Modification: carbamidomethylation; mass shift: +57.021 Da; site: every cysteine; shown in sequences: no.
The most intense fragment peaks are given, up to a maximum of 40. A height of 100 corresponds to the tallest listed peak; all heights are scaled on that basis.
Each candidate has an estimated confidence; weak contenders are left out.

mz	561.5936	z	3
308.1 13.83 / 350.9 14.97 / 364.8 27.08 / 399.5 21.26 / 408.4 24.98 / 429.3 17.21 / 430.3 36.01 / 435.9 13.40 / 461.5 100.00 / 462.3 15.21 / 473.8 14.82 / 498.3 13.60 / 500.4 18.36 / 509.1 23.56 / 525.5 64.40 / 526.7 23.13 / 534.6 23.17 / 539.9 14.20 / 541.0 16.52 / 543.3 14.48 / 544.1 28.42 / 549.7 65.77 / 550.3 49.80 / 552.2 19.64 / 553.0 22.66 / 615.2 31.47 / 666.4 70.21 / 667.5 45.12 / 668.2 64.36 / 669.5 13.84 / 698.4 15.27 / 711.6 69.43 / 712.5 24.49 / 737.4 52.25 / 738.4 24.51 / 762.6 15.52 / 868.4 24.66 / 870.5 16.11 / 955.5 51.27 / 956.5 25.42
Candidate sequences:
1. CTTDHISMAGYWLK | 0.99
Precursor mass error: -0.2 ppm; Explained intensity: 36%; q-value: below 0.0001; Order not fixed by the main ion series: C1-T2, T3-H5, G10-K14
Peak labels:
308.1 13.83 = b5++ / 350.9 14.97 = ? / 364.8 27.08 = b6++ / 399.5 21.26 = ? / 408.4 24.98 = b7++ / 429.3 17.21 = ? / 430.3 36.01 = ? / 435.9 13.40 = ? / 461.5 100.00 = ? / 462.3 15.21 = ? / 473.8 14.82 = b8++ / 498.3 13.60 = ? / 500.4 18.36 = b9-H2O++ / 509.1 23.56 = ? / 525.5 64.40 = ? / 526.7 23.13 = ? / 534.6 23.17 = ? / 539.9 14.20 = ? / 541.0 16.52 = ? / 543.3 14.48 = ? / 544.1 28.42 = ? / 549.7 65.77 = ? / 550.3 49.80 = ? / 552.2 19.64 = ? / 553.0 22.66 = ? / 615.2 31.47 = b5 / 666.4 70.21 = y5 / 667.5 45.12 = ? / 668.2 64.36 = ? / 669.5 13.84 = ? / 698.4 15.27 = ? / 711.6 69.43 = y12++ / 712.5 24.49 = ? / 737.4 52.25 = y6 / 738.4 24.51 = y6 M+1 / 762.6 15.52 = ? / 868.4 24.66 = y7 / 870.5 16.11 = ? / 955.5 51.27 = y8 / 956.5 25.42 = y8 M+1

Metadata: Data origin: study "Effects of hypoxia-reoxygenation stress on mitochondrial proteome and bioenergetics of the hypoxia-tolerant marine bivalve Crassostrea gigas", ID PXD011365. The biological material was derived from Magallana gigas. Experimental condition: material: gill mitochondria; extract: phosphoprotein-enriched mitochondrial proteins. Digestion was done with trypsin. Fragment masses are of low resolution, good to about 0.5 m/z.